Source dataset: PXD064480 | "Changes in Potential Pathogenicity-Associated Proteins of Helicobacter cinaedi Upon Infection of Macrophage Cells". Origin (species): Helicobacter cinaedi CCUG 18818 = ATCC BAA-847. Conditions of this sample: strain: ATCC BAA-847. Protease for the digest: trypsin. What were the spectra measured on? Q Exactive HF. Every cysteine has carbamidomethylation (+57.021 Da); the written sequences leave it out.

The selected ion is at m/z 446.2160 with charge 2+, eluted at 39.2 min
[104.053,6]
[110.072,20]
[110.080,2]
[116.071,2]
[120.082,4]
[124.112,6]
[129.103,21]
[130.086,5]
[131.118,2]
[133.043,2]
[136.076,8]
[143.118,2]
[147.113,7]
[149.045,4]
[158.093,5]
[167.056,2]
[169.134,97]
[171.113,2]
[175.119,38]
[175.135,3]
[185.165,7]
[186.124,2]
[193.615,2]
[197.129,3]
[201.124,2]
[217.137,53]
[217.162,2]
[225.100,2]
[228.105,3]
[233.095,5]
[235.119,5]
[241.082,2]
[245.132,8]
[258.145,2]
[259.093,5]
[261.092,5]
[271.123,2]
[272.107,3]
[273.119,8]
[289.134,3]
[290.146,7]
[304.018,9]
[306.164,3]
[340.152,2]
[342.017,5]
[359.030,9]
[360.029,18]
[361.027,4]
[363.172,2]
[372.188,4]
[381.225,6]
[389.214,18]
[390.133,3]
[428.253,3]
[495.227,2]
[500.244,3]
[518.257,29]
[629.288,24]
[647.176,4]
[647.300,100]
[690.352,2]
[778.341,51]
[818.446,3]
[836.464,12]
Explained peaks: 175.12 -> y1+ +R, 290.15 -> y2+ +D, 389.21 -> y3+ +V, 518.26 -> y4+ +E, 647.30 -> y5+ +E, 778.34 -> y6+ +M, 245.13 -> b2+ +LM, 158.09 -> y1-NH3+, 273.12 -> y2-NH3+, 372.19 -> y3-NH3+, 500.24 -> y4-H2O+, 629.29 -> y5-H2O+, 217.14 -> a2+, 233.10 -> int ME-CO, 241.08 -> int EE-H2O, 259.09 -> int EE, 261.09 -> int ME, 390.13 -> int MEE, 104.05 -> Imm-M
Best candidate: LMEEVDR
Reliability: 99%
PTMs: none
Chemical formula: C36H62N10O14S
Explained intensity: 54%
Protein match: Elongation factor Tu (tuf, A0AAI8QHM7)
Observed mass: 890.417 Da
Stretches of unproven order: none